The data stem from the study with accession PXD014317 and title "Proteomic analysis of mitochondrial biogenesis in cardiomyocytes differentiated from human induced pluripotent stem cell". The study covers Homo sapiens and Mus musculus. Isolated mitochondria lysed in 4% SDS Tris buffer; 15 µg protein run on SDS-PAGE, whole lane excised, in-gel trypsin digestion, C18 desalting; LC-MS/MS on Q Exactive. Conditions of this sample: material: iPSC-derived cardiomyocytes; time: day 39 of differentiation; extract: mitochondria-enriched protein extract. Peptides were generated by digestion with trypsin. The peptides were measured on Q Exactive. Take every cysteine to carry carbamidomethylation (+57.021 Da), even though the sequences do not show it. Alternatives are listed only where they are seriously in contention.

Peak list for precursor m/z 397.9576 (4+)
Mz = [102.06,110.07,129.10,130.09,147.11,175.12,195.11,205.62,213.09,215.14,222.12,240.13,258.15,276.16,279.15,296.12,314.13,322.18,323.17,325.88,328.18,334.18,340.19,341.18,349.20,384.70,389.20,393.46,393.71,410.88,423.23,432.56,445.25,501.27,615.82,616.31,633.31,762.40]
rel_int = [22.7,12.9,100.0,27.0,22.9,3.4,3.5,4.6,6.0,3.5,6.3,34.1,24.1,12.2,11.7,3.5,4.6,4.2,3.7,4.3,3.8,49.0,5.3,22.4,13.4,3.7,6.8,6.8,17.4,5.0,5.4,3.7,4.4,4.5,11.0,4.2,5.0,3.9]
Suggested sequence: KQQEETLVDEIEK
Confidence: 0.90
Molecular formula: C67H113N17O27
Monoisotopic mass: 1587.7992 Da
Intensity explained: 57%
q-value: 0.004
Organism: Homo sapiens
Residues the ladder does not order: K1-T6, L7-V8, D9-I11
Peak identities: 102.06 immonium E; 129.10 y(1)-18; 130.09 y(1)-17; 147.11 y(1); 240.13 b(2)-17; 258.15 y(2)-18; 276.16 y(2); 393.46 precursor-18(4+); 393.71 precursor-17(4+); 423.23 y(7)(2+); 633.31 y(5)